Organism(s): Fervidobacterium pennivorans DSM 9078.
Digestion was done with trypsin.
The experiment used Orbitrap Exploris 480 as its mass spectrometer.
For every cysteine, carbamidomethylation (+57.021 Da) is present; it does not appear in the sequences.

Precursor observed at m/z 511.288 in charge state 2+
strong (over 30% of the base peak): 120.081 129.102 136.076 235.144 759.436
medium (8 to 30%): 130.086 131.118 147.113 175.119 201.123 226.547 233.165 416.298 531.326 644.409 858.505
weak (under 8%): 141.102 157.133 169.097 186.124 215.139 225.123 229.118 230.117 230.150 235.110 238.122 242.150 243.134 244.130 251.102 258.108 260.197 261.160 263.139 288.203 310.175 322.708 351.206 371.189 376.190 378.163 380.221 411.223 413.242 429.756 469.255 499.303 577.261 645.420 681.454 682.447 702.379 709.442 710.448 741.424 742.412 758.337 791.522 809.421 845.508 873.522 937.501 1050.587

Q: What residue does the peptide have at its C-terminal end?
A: Arginine, R.

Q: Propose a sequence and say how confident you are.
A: YVDLDKLR
Conf.: high

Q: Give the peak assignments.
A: {"136.076": "imm. Y", "759.436": "y6", "235.144": "a2", "644.409": "y5", "858.505": "y7", "416.298": "y3", "201.123": "internal DL-CO", "175.119": "y1", "531.326": "y4", "263.139": "b2", "429.756": "y7++", "380.221": "y6++", "378.163": "b3", "229.118": "internal DL", "742.412": "y6-NH3", "741.424": "y6-H2O", "288.203": "y2", "322.708": "y5++", "244.130": "internal DK"}

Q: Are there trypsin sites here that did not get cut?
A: The peptide has 1, after K6.

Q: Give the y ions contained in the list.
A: y1, y2, y3, y4, y5, y6 and y7.

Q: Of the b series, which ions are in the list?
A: b2 and b3.